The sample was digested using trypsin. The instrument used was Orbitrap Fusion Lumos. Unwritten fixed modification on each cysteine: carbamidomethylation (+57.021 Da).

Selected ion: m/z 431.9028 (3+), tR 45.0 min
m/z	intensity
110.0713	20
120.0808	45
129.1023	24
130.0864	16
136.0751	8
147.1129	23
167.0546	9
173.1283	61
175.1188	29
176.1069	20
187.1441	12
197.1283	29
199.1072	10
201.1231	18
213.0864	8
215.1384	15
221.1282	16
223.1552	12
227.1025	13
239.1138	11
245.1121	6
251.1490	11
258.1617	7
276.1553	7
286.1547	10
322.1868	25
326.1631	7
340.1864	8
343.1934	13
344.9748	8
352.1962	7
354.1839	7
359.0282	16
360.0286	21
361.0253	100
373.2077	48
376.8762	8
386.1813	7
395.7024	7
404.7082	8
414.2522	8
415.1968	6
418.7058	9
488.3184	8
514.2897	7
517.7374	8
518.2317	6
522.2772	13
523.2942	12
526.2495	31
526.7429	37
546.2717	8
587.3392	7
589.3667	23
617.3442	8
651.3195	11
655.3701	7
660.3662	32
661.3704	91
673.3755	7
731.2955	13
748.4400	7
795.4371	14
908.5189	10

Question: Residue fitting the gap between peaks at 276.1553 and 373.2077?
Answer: That is a gap of 97.0524, so it matches proline (P) (residue mass 97.0528).

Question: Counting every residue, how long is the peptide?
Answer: Peptide length = 11 residues.

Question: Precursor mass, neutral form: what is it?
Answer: M = (m/z − 1.00728) × 3 = 1292.687 Da.

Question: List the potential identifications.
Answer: FTHIAHTLPEK
ID confidence: 99%

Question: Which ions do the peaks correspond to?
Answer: 147.1129 -> y1 | 276.1553 -> y2 | 373.2077 -> y3 | 587.3392 -> y5 | 795.4371 -> y7 | 908.5189 -> y8 | 523.2942 -> y9^2+ | 386.1813 -> b3 | 354.1839 -> b6^2+ | 404.7082 -> b7^2+ | 129.1023 -> y1-H2O | 130.0864 -> y1-NH3 | 514.2897 -> y9-H2O^2+ | 395.7024 -> b7-H2O^2+ | 221.1282 -> a2 | 322.1868 -> internal HIA | 340.1864 -> internal LPE | 352.1962 -> internal THI | 110.0713 -> immonium H | 120.0808 -> immonium F

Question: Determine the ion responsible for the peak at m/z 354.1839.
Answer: m/z 354.1839 is assigned as b6^2+, that is, the first 6 residues (FTHIAH), charge 2+.

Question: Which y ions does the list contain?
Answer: y1, y2, y3, y5, y7, y8 and y9.